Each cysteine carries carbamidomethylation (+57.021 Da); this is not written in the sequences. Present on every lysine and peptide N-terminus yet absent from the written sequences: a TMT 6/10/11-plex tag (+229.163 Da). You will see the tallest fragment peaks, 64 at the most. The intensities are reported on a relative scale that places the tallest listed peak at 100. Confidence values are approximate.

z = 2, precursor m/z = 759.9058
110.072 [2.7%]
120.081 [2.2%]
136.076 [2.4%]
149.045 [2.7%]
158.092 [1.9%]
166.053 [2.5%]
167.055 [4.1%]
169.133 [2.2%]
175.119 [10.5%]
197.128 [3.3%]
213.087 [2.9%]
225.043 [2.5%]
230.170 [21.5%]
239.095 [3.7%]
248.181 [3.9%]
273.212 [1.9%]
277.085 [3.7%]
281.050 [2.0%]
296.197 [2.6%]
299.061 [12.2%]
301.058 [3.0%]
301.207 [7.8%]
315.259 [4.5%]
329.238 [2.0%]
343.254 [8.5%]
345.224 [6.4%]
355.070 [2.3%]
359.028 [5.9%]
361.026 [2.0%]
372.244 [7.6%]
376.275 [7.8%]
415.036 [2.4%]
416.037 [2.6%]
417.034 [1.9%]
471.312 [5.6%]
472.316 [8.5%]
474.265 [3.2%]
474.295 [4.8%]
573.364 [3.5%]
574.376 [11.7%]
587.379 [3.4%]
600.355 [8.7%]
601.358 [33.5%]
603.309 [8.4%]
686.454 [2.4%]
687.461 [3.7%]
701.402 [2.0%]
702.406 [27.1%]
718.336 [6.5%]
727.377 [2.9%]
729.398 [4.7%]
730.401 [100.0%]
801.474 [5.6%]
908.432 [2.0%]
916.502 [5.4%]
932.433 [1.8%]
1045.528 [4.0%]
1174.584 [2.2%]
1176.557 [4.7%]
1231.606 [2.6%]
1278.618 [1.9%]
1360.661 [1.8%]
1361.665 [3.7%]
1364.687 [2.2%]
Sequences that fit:
  LMLVDDEEGIR (confidence 99%)
Modifications: only the fixed ones
Molecular formula: C62[13C]4H112N15[15N]O22S
Share of listed intensity explained: 24%
Bonds covered: 10 of 10
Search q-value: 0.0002
Order not fixed by the main ion series: none
Peak labels:
158.092 → y1-NH3
175.119 → y1
230.170 → intact tag
315.259 → a1
343.254 → b1
345.224 → y3
474.265 → y4
474.295 → b2
587.379 → b3
603.309 → y5
686.454 → b4
718.336 → y6
801.474 → b5
916.502 → b6
932.433 → y8
1174.584 → b8
1176.557 → y10
1231.606 → b9

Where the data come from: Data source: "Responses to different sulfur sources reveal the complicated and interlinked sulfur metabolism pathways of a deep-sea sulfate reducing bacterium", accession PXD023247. The sample comes from Oceanidesulfovibrio marinus. The sample: run type: fraction series; strain: CS1; material: cells. Protein cleavage by trypsin. Fragmentation was carried out by HCD, with Q Exactive Plus as the instrument.